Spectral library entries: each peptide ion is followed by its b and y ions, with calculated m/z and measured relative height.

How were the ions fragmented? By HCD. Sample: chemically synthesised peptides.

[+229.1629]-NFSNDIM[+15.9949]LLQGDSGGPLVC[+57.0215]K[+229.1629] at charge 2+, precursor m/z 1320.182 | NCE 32
• m/z=344.213 | intensity=210 | id=b1
• m/z=376.276 | intensity=340 | id=y1
• m/z=491.282 | intensity=200 | id=b2
• m/z=536.306 | intensity=789 | id=y2
• m/z=578.314 | intensity=150 | id=b3
• m/z=635.375 | intensity=290 | id=y3
• m/z=692.357 | intensity=170 | id=b4
• m/z=807.383 | intensity=999 | id=b5
• m/z=845.512 | intensity=300 | id=y5
• m/z=902.533 | intensity=140 | id=y6
• m/z=920.468 | intensity=460 | id=b6
• m/z=959.555 | intensity=180 | id=y7
• m/z=1046.587 | intensity=579 | id=y8
• m/z=1067.503 | intensity=130 | id=b7
• m/z=1161.614 | intensity=80 | id=y9
• m/z=1180.587 | intensity=130 | id=b8
• m/z=1218.635 | intensity=360 | id=y10
• m/z=1293.671 | intensity=140 | id=b9
• m/z=1346.694 | intensity=180 | id=y11
• m/z=1421.730 | intensity=90 | id=b10
• m/z=1459.778 | intensity=50 | id=y12
• m/z=1572.862 | intensity=40 | id=y13
• m/z=1593.778 | intensity=60 | id=b12

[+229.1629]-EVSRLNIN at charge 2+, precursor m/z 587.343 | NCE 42
• m/z=133.061 | intensity=360 | id=y1
• m/z=246.145 | intensity=115 | id=y2
• m/z=351.211 | intensity=540 | id=b4 2+
• m/z=359.213 | intensity=737 | id=b1
• m/z=407.753 | intensity=82 | id=b5 2+
• m/z=458.281 | intensity=802 | id=b2
• m/z=464.774 | intensity=999 | id=b6 2+
• m/z=473.272 | intensity=295 | id=y4
• m/z=521.316 | intensity=360 | id=b7 2+
• m/z=545.313 | intensity=459 | id=b3
• m/z=701.414 | intensity=115 | id=b4
• m/z=716.405 | intensity=115 | id=y6
• m/z=814.498 | intensity=65 | id=b5
• m/z=815.473 | intensity=262 | id=y7
• m/z=928.541 | intensity=311 | id=b6

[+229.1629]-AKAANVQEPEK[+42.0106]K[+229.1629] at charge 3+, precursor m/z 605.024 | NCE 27
• m/z=338.216 | intensity=30 | id=y3 2+
• m/z=343.213 | intensity=70 | id=b5 2+
• m/z=376.276 | intensity=150 | id=y1
• m/z=386.742 | intensity=999 | id=y4 2+
• m/z=392.748 | intensity=130 | id=b6 2+
• m/z=429.302 | intensity=50 | id=b2
• m/z=451.263 | intensity=80 | id=y5 2+
• m/z=456.777 | intensity=150 | id=b7 2+
• m/z=500.339 | intensity=30 | id=b3
• m/z=515.293 | intensity=60 | id=y6 2+
• m/z=521.298 | intensity=430 | id=b8 2+
• m/z=546.381 | intensity=80 | id=y2
• m/z=564.827 | intensity=20 | id=y7 2+
• m/z=569.825 | intensity=20 | id=b9 2+
• m/z=571.377 | intensity=60 | id=b4
• m/z=675.424 | intensity=50 | id=y3
• m/z=685.419 | intensity=100 | id=b5
• m/z=719.399 | intensity=30 | id=b11 2+
• m/z=772.477 | intensity=929 | id=y4
• m/z=784.488 | intensity=160 | id=b6
• m/z=901.519 | intensity=180 | id=y5
• m/z=912.546 | intensity=110 | id=b7
• m/z=1029.578 | intensity=90 | id=y6
• m/z=1041.589 | intensity=280 | id=b8

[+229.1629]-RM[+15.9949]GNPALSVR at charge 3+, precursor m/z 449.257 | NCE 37
• m/z=175.119 | intensity=999 | id=y1
• m/z=193.639 | intensity=100 | id=b1 2+
• m/z=274.187 | intensity=90 | id=y2
• m/z=321.700 | intensity=160 | id=y6 2+
• m/z=352.689 | intensity=50 | id=b4 2+
• m/z=361.219 | intensity=240 | id=y3
• m/z=386.271 | intensity=40 | id=b1
• m/z=436.734 | intensity=80 | id=b6 2+
• m/z=474.303 | intensity=689 | id=y4
• m/z=493.276 | intensity=80 | id=b7 2+
• m/z=536.792 | intensity=70 | id=b8 2+
• m/z=545.341 | intensity=509 | id=y5
• m/z=642.393 | intensity=589 | id=y6
• m/z=756.436 | intensity=50 | id=y7
• m/z=813.458 | intensity=230 | id=y8

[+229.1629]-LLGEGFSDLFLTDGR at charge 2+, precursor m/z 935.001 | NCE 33
• m/z=175.119 | intensity=77 | id=y1
• m/z=232.140 | intensity=999 | id=y2
• m/z=343.254 | intensity=538 | id=b1
• m/z=347.167 | intensity=38 | id=y3
• m/z=448.215 | intensity=38 | id=y4
• m/z=456.338 | intensity=307 | id=b2
• m/z=513.360 | intensity=77 | id=b3
• m/z=561.299 | intensity=77 | id=y5
• m/z=642.402 | intensity=192 | id=b4
• m/z=699.424 | intensity=77 | id=b5
• m/z=708.367 | intensity=38 | id=y6
• m/z=821.452 | intensity=384 | id=y7
• m/z=846.492 | intensity=77 | id=b6
• m/z=1023.511 | intensity=38 | id=y9
• m/z=1048.551 | intensity=384 | id=b8
• m/z=1161.635 | intensity=115 | id=b9
• m/z=1227.600 | intensity=154 | id=y11
• m/z=1308.704 | intensity=115 | id=b10
• m/z=1413.664 | intensity=192 | id=y13
• m/z=1421.788 | intensity=38 | id=b11
• m/z=1526.749 | intensity=154 | id=y14
• m/z=1637.862 | intensity=77 | id=b13

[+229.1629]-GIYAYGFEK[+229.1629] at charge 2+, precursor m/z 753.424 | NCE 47
• m/z=287.192 | intensity=999 | id=b1
• m/z=376.276 | intensity=220 | id=y1
• m/z=400.276 | intensity=619 | id=b2
• m/z=505.318 | intensity=80 | id=y2
• m/z=563.339 | intensity=450 | id=b3
• m/z=634.376 | intensity=220 | id=b4
• m/z=652.387 | intensity=40 | id=y3
• m/z=709.408 | intensity=70 | id=y4
• m/z=797.440 | intensity=40 | id=b5
• m/z=854.461 | intensity=60 | id=b6
• m/z=872.472 | intensity=30 | id=y5
• m/z=943.509 | intensity=20 | id=y6

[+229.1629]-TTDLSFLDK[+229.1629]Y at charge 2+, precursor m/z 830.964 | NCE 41
• m/z=331.218 | intensity=180 | id=b1
• m/z=432.266 | intensity=90 | id=b2
• m/z=539.339 | intensity=599 | id=y2
• m/z=547.292 | intensity=999 | id=b3
• m/z=654.366 | intensity=130 | id=y3
• m/z=660.377 | intensity=210 | id=b4
• m/z=740.427 | intensity=20 | id=b9 2+
• m/z=747.409 | intensity=290 | id=b5
• m/z=767.450 | intensity=100 | id=y4
• m/z=894.477 | intensity=130 | id=b6
• m/z=914.518 | intensity=70 | id=y5
• m/z=1001.551 | intensity=80 | id=y6
• m/z=1007.561 | intensity=70 | id=b7
• m/z=1114.635 | intensity=80 | id=y7
• m/z=1122.588 | intensity=180 | id=b8
• m/z=1229.661 | intensity=10 | id=y8
• m/z=1330.709 | intensity=30 | id=y9